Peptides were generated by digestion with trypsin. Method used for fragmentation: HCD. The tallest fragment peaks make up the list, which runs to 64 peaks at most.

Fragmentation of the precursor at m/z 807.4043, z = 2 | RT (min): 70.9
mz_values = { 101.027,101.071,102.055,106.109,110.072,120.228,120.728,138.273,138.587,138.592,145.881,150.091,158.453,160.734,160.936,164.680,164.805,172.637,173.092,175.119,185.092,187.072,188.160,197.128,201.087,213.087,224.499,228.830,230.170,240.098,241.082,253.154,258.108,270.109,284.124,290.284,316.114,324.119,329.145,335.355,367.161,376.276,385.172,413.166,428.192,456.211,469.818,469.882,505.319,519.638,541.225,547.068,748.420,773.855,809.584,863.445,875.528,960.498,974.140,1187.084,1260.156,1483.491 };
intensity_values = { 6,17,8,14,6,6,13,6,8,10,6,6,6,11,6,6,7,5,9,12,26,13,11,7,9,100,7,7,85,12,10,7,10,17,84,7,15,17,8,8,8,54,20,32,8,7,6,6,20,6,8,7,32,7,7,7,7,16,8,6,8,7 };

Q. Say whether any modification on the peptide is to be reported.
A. Yes, it carries a TMT 6/10/11-plex tag on K12.

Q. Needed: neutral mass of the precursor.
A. The expression (m/z − 1.00728) × 2 evaluates to 1612.794 Da.

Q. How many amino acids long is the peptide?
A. It has 12 residues.

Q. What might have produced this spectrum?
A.
#1 PDAEQLPDGWEK[TMT6plex]	0.99

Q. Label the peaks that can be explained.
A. 101.071 [Imm-Q], 102.055 [Imm-E], 173.092 [int. AE-CO], 185.092 [a2], 187.072 [int. DA], 201.087 [int. AE], 213.087 [b2], 230.170 [intact tag], 240.098 [int. EQ-H2O], 258.108 [int. EQ], 270.109 [int. PDG], 284.124 [b3], 316.114 [int. DAE], 329.145 [int. AEQ], 376.276 [y1], 385.172 [a4], 413.166 [b4], 505.319 [y2], 541.225 [b5], 748.420 [y4], 863.445 [y5], 960.498 [y6]